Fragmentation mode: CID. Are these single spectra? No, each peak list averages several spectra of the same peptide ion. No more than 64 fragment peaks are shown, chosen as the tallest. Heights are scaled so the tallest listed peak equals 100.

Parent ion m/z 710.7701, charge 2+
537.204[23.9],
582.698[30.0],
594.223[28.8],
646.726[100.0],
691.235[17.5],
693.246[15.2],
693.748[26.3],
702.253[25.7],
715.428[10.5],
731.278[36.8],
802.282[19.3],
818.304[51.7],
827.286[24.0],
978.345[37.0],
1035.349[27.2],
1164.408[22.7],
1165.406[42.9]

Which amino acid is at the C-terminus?
Arginine, written R.

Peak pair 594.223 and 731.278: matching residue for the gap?
gap=137.055; residue=histidine (H); residue mass=137.059

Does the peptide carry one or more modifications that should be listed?
Yes, it is modified: carbamidomethylation on C7 and carbamidomethylation on C13.

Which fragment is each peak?
y4: 537.20
y10++: 582.70
y5: 594.22
y12++: 646.73
prec-NH3++: 702.25
y6: 731.28
y7: 818.30
b9: 827.29
y8: 978.35
y9: 1035.35
y10: 1164.41

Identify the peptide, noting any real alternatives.
GAGAEGC[Carbamidomethyl]SHGDSC[Carbamidomethyl]R, 99%

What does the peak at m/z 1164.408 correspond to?
m/z: 1164.408 | Ion: y10 | Description: the last 10 residues (EGCSHGDSCR), charge 1+

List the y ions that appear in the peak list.
y4, y5, y6, y7, y8, y9, y10 and y12.

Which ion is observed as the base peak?
The peak at m/z 646.726 comes from y12++, that is, the last 12 residues (GAEGCSHGDSCR), charge 2+.